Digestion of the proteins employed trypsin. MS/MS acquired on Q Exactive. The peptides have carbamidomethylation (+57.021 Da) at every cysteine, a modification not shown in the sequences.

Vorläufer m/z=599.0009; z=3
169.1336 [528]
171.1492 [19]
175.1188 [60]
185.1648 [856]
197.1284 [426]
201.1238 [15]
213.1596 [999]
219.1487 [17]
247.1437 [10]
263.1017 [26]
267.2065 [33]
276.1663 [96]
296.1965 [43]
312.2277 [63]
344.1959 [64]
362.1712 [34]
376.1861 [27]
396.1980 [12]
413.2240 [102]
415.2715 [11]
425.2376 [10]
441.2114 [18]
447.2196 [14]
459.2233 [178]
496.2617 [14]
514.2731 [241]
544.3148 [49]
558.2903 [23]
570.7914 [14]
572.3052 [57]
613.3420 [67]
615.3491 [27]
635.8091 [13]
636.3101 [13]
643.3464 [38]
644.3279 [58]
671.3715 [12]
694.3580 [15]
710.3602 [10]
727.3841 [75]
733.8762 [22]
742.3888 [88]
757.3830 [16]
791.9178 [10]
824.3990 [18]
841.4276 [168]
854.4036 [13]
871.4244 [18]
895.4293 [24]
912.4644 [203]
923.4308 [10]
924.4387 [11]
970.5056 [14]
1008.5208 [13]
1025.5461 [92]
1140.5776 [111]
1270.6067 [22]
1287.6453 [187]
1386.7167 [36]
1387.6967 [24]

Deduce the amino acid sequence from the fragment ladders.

The precursor sits at m/z 599.0009 with charge 3+, so the neutral mass is 1793.981 Da.

The y series is read from the C-terminus and starts from water plus a proton (19.018):
y1 175.1188: +156.1010 = R
y2 276.1663: +101.0475 = T
y3 413.2240: +137.0577 = H
y4 514.2731: +101.0491 = T
y5 613.3420: +99.0689 = V
y6 727.3841: +114.0421 = N
y7 841.4276: +114.0435 = N
y8 912.4644: +71.0368 = A
y9 1025.5461: +113.0817 = L/I
y10 1140.5776: +115.0315 = D
y11 1287.6453: +147.0677 = F
y12 1386.7167: +99.0714 = V
Delta (MH+ - last y): 408.27 = an unread stretch

b ions: N-terminus first, starting mass one proton (1.007):
b2 213.1596: +212.1523 = tentatively L/I + V, order unknown
b3 312.2277: +99.0681 = V

Across the two ladders, b 312.2277 to the complement of y 1386.7167: 97.05 = P

Together the steps give {212.1523}VPVFDLANNVTHTR, with each open stretch written as its mass. I and L are not distinguished.

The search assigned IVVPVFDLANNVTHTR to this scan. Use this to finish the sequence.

212.1523 Da is IV, whose residues add up to 212.152.
Peptide mass: 1793.979 Da (calculated).

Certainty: 99%
Ions assigned: 169.1336 internal VP-CO; 175.1188 y(1); 185.1648 a(2); 197.1284 internal VP; 201.1238 internal VT; 213.1596 b(2); 219.1487 internal VF-CO; 247.1437 internal VF; 263.1017 internal FD; 276.1663 y(2); 296.1965 internal VVP; 312.2277 b(3); 344.1959 internal PVF; 362.1712 internal VFD; 376.1861 internal FDL; 396.1980 y(3)-NH3; 413.2240 y(3); 459.2233 internal PVFD; 496.2617 y(4)-H2O; 514.2731 y(4); 570.7914 y(10) 2+; 572.3052 internal PVFDL; 613.3420 y(5); 635.8091 y(11)-NH3 2+; 636.3101 y(11)-NH3 2+ isotope; 643.3464 internal PVFDLA; 644.3279 y(11) 2+; 710.3602 y(6)-NH3; 727.3841 y(6); 733.8762 y(13)-NH3 2+; 742.3888 y(13) 2+; 791.9178 y(14) 2+; 824.3990 y(7)-NH3; 841.4276 y(7); 895.4293 y(8)-NH3; 912.4644 y(8); 1008.5208 y(9)-NH3; 1025.5461 y(9); 1140.5776 y(10); 1270.6067 y(11)-NH3; 1287.6453 y(11); 1386.7167 y(12)